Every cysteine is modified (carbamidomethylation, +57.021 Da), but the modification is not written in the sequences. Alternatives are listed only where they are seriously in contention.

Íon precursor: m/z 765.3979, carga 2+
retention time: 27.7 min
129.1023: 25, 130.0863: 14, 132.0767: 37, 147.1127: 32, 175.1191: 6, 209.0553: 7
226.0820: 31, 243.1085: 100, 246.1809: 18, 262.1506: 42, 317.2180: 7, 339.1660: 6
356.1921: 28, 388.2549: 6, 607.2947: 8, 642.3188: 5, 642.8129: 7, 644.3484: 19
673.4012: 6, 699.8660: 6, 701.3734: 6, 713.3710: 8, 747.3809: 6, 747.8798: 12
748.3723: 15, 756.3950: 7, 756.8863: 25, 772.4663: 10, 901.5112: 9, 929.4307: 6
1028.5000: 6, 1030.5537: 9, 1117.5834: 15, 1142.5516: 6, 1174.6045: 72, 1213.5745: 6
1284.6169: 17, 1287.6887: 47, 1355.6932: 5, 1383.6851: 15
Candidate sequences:
* NQLGSEEVREAAVK (99%)
PTMs: none; Elemental formula: C63H108N20O24; Precursor error: -2.1 ppm; Protein match: Xylulose kinase (xylB, Q2RGW8); Location: 310-323; Protein's organism: Moorella thermoacetica
Annotated peaks: 129.1023 [y(1)-H2O] | 130.0863 [y(1)-NH3] | 147.1127 [y(1)] | 226.0820 [b(2)-NH3] | 243.1085 [b(2)] | 246.1809 [y(2)] | 317.2180 [y(3)] | 339.1660 [b(3)-NH3] | 356.1921 [b(3)] | 388.2549 [y(4)] | 607.2947 [b(11)^2+] | 642.8129 [b(12)^2+] | 644.3484 [y(12)^2+] | 673.4012 [y(6)] | 699.8660 [y(13)-NH3^2+] | 756.3950 [p-H2O^2+] | 756.8863 [p-NH3^2+] | 772.4663 [y(7)] | 901.5112 [y(8)] | 1030.5537 [y(9)] | 1117.5834 [y(10)] | 1142.5516 [b(10)] | 1174.6045 [y(11)] | 1213.5745 [b(11)] | 1284.6169 [b(12)] | 1287.6887 [y(12)] | 1355.6932 [a(13)] | 1383.6851 [b(13)]

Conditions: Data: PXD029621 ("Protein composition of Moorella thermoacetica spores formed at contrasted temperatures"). Species: Moorella thermoacetica ATCC 39073. The study asks how sporulation temperature affects the structure and protein composition of Moorella thermoacetica spores. Spores were produced at the optimal (55 °C) or low-limit (45 °C) temperature, and total spore protein extracts were compared by label-free shotgun proteomics on three biological replicates per temperature. Recorded for this sample: strain: ATCC 39073; material: spores; treatment: sporulation at 55 °C; medium: meat liver agar; extract: total spore protein extract. Proteolysis was carried out with trypsin. For these measurements the instrument was Exactive Plus and fragmentation was done by HCD.